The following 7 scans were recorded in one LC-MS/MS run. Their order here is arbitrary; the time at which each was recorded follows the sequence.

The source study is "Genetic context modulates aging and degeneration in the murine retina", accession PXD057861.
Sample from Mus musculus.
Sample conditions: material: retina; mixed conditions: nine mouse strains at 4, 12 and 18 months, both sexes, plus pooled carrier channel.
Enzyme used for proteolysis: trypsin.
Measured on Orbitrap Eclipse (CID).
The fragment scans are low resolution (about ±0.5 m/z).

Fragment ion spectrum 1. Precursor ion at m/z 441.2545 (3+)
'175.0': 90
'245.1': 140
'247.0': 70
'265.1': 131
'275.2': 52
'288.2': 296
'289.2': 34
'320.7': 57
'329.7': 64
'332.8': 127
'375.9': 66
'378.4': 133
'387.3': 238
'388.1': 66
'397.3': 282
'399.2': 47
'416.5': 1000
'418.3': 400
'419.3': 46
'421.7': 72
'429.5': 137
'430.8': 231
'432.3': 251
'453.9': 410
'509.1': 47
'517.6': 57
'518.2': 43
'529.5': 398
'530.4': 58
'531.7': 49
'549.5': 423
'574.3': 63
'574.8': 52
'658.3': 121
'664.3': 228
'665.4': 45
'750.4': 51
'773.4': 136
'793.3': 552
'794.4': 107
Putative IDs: {"[+304.2071]-LMDELQLR": "almost certain"}
Fragment assignments:
175.0 y1
288.2 y2
416.5 y3
529.5 y4
265.1 y4²⁺
658.3 y5
329.7 y5²⁺
773.4 y6
387.3 y6²⁺
418.3 b1
549.5 b2
664.3 b3
332.8 b3²⁺
793.3 b4
397.3 b4²⁺
453.9 b5²⁺
574.3 b7²⁺
399.2 y3-NH3
320.7 y5-H2O²⁺
378.4 y6-H2O²⁺
419.3 b1 isotope
530.4 y4 isotope
665.4 b3 isotope
794.4 b4 isotope
tR = 93.5 min

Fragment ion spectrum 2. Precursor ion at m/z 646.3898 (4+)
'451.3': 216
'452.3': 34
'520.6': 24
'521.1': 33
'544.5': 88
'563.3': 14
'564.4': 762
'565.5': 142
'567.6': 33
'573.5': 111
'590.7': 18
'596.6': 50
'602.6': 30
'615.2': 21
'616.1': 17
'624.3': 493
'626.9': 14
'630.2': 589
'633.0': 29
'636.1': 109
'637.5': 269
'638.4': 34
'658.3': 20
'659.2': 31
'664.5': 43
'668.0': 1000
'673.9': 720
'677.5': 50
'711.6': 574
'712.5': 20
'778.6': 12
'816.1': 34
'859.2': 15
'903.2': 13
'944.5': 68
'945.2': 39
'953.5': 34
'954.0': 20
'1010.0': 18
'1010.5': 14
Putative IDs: {"[+304.2071]-IK[+304.2071]HEDTNLASSTIIK[+304.2071]": "almost certain"}
Fragment assignments:
451.3 y1
564.4 y2
677.5 y3
816.1 b9²⁺
544.5 b9³⁺
573.5 b10³⁺
953.5 b12²⁺
636.1 b12³⁺
673.9 b13³⁺
711.6 b14³⁺
944.5 b12-H2O²⁺
452.3 y1 isotope
565.5 y2 isotope
tR = 64.8 min

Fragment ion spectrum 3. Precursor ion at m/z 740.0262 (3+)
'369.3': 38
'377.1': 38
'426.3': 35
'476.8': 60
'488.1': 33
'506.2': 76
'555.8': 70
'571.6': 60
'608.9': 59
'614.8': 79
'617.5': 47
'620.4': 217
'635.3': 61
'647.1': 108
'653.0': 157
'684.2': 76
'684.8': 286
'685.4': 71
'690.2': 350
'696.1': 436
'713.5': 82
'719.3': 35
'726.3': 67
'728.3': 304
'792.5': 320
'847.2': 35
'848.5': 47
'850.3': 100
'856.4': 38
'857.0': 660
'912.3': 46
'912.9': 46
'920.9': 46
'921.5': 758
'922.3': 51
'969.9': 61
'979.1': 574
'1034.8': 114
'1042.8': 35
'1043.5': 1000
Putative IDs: {"[+304.2071]-K[+304.2071]NTGTEETNEEDEN": "almost certain"}
Fragment assignments:
377.1 y3
506.2 y4
635.3 y5
850.3 y7
369.3 b1²⁺
476.8 b3²⁺
620.4 b6²⁺
684.8 b7²⁺
792.5 b9²⁺
857.0 b10²⁺
921.5 b11²⁺
979.1 b12²⁺
1043.5 b13²⁺
488.1 y4-H2O
1034.8 b13-H2O²⁺
tR = 34.2 min

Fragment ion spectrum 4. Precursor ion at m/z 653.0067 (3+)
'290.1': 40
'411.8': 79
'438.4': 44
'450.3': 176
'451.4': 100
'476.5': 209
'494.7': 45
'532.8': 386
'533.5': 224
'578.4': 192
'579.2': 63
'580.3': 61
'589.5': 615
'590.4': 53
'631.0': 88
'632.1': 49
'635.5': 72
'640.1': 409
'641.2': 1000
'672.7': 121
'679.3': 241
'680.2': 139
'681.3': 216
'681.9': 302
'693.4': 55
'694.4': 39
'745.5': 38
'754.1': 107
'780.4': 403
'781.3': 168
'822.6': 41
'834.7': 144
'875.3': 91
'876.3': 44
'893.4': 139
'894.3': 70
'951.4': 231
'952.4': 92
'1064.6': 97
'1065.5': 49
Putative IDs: {"[+304.2071]-QFLEELLTTQC[+57.0215]DR": "almost certain"}
Fragment assignments:
290.1 y2
450.3 y3
578.4 y4
679.3 y5
780.4 y6
893.4 y7
693.4 b3
822.6 b4
951.4 b5
476.5 b5²⁺
1064.6 b6
532.8 b6²⁺
589.5 b7²⁺
640.1 b8²⁺
834.7 b11²⁺
438.4 y7-H2O²⁺
494.7 y8-H2O²⁺
631.0 b8-H2O²⁺
745.5 b10-H2O²⁺
579.2 y4 isotope
680.2 y5 isotope
781.3 y6 isotope
894.3 y7 isotope
952.4 b5 isotope
1065.5 b6 isotope
tR = 117.2 min

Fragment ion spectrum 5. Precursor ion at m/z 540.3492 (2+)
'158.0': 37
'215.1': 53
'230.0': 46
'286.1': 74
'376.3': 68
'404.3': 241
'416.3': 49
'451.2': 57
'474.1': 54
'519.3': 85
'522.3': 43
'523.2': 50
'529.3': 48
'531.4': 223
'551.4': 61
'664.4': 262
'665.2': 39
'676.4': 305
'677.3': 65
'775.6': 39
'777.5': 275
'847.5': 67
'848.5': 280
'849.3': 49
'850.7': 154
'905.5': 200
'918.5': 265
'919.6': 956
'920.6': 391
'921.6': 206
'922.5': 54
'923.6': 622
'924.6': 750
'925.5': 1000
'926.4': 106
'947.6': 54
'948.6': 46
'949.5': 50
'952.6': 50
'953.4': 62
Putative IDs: {"[+304.2071]-VFLLAGR": "almost certain"}
Fragment assignments:
416.3 y4
529.3 y5
676.4 y6
404.3 b1
551.4 b2
664.4 b3
777.5 b4
848.5 b5
905.5 b6
158.0 y1-NH3
215.1 y2-NH3
286.1 y3-NH3
376.3 a1
523.2 a2
531.4 p-H2O²⁺
665.2 b3 isotope
677.3 y6 isotope
tR = 90.3 min

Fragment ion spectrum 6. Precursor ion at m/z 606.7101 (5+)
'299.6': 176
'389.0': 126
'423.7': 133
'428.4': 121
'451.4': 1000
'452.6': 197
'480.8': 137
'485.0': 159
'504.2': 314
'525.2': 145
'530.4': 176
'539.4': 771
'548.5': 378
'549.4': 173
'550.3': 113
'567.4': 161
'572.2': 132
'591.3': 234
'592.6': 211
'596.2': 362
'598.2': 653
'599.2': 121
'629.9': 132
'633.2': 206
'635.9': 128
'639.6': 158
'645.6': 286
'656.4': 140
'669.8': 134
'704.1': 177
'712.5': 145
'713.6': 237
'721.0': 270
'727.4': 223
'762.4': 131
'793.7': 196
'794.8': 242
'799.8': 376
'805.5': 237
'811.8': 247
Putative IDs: {"[+304.2071]-AGAEGSSNVFSMFDQTQIQEFK[+304.2071]": "almost certain"}
Fragment assignments:
451.4 y1
598.2 y2
727.4 y3
428.4 y4²⁺
504.2 b3
633.2 b4
539.4 b9²⁺
656.4 b11²⁺
599.2 y2 isotope
tR = 121.9 min

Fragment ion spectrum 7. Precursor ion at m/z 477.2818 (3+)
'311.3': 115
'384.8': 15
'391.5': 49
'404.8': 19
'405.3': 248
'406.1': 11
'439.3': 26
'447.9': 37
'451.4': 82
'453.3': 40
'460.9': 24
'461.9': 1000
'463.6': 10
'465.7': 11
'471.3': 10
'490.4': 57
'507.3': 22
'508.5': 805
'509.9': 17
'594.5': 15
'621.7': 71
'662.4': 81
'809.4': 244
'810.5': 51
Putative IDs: {"[+304.2071]-GGENFIGK[+304.2071]": "almost certain"}
Fragment assignments:
451.4 y1
508.5 y2
311.3 y3²⁺
662.4 b4
809.4 b5
405.3 b5²⁺
461.9 b6²⁺
391.5 a2
810.5 b5 isotope
tR = 63.9 min